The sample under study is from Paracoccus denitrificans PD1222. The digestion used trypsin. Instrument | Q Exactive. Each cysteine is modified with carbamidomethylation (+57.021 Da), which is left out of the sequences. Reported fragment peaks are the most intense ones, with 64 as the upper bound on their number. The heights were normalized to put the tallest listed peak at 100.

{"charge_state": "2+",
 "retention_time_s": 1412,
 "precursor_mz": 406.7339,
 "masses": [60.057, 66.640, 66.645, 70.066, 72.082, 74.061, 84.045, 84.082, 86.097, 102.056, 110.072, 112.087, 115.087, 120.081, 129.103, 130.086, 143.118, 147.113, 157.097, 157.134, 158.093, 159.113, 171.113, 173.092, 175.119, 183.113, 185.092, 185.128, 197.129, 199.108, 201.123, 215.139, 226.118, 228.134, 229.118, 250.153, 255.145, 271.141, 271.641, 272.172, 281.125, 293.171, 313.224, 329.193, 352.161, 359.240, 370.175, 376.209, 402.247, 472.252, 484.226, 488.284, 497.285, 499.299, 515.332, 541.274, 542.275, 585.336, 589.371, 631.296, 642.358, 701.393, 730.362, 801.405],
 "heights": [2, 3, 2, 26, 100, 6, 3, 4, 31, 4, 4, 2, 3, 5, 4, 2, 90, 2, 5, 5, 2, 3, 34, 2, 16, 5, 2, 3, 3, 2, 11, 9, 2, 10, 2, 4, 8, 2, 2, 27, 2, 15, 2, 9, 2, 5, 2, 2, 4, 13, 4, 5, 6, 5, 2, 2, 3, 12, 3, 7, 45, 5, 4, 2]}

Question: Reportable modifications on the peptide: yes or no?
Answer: No modifications to list.

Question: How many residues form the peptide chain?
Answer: The peptide has 8 residues.

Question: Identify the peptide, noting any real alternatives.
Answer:
* AVGLAEPR | 0.99

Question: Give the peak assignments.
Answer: imm V at 72.082, a2 at 143.118, y6 at 642.358, b2 at 171.113, imm L/I at 86.097, y2 at 272.172, imm P at 70.066, y1 at 175.119, y5++ at 293.171, y4 at 472.252, y5 at 585.336, b3 at 228.134, y2-NH3 at 255.145, int VG at 157.097, int LA-CO at 157.134, imm E at 102.056, int VG-CO at 129.103, imm E-H2O at 84.045, int LA at 185.128, y1-NH3 at 158.093, imm R-NH3 at 112.087